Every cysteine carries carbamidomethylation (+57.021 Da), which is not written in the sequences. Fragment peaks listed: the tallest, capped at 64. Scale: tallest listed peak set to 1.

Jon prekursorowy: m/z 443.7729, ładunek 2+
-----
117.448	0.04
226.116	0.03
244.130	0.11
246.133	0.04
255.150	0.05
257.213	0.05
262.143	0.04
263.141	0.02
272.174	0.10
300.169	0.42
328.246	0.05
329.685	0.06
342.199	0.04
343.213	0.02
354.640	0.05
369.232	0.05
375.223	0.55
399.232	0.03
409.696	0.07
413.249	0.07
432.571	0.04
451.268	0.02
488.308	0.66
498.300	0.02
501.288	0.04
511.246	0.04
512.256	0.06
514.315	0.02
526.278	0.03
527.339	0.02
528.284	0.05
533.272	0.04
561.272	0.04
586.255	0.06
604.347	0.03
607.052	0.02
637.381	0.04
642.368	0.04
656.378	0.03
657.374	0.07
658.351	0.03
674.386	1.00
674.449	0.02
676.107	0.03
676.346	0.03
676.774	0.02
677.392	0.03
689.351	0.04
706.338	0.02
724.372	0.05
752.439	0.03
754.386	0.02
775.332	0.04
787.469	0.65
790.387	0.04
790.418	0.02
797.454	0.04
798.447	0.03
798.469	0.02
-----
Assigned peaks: {"674.386": "y5", "488.308": "y4", "787.469": "y6", "375.223": "y3", "300.169": "internal LW", "244.130": "y2-H2O", "272.174": "internal LW-CO", "528.284": "internal WLID", "262.143": "y2", "342.199": "internal LID", "656.378": "y5-H2O"}
Proposed peptide: VLWLIDK (0.75) or VLWIIDK (0.20)
Mass alone cannot separate the I and L versions.

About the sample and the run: Derived from Flavobacterium johnsoniae. Enzymatic digestion was performed using trypsin. Instrument: timsTOF Pro.